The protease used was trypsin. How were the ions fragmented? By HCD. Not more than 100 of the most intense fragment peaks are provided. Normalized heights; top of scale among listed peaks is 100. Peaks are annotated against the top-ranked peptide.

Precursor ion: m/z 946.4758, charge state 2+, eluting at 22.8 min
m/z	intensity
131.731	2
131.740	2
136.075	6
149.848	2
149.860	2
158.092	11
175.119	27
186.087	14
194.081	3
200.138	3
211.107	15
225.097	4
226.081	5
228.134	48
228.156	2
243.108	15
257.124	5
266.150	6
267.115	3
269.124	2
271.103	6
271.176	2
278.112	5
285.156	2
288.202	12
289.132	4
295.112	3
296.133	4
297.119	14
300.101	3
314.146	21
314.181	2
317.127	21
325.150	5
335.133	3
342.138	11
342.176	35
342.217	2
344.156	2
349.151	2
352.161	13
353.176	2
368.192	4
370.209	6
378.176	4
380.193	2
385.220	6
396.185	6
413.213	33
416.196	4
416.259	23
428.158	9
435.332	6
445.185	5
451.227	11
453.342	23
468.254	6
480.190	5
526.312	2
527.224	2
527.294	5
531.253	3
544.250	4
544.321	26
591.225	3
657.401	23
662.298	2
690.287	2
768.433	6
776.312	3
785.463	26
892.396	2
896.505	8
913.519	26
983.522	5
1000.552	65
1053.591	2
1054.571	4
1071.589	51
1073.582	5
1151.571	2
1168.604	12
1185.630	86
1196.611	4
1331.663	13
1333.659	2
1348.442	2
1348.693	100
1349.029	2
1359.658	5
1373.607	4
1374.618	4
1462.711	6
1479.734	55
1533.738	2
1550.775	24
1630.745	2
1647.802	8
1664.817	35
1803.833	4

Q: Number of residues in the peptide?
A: Number of residues: 16.

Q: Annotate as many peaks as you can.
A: y1 +R (175.119), y2 +I (288.202), y3 +Q (416.259), y4 +Q (544.321), y5 +L (657.401), y6 +Q (785.463), y7 +Q (913.519), y8 +S (1000.552), y9 +A (1071.589), y10 +N (1185.630), y11 +Y (1348.693), y12 +M (1479.734), y13 +A (1550.775), y14 +N (1664.817), b2 +VQ (228.134), b3 +N (342.176), b4 +A (413.213), b5 +M (544.250), b8 +YNA (892.396), y1-NH3 (158.092), y2-NH3 (271.176), y4-H2O (526.312), y4-NH3 (527.294), y6-NH3 (768.433), y8-NH3 (983.522), y9-NH3 (1054.571), y10-NH3 (1168.604), y11-NH3 (1331.663), y12-NH3 (1462.711), y13-NH3 (1533.738), b2-NH3 (211.107), b3-NH3 (325.150), b4-NH3 (396.185), b5-NH3 (527.224), b6-NH3 (690.287), a2 (200.138), a3 (314.181), a4 (385.220), internal-NA (186.087), internal-QN (243.108), internal-QQ (257.124), internal-MY-CO (267.115), internal-YN (278.112), internal-MY (295.112), internal-QNA (314.146), internal-NAM (317.127), internal-SQQ (344.156), internal-YNA (349.151), internal-QQL (370.209), internal-QNAM (445.185), internal-NAMY (480.190), imm Y (136.075)

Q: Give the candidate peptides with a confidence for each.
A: VQNAMYNASQQLQQIR
Match confidence: very strong

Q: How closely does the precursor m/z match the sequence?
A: m/z calculated: 946.4758. Resulting error: 0.0 ppm.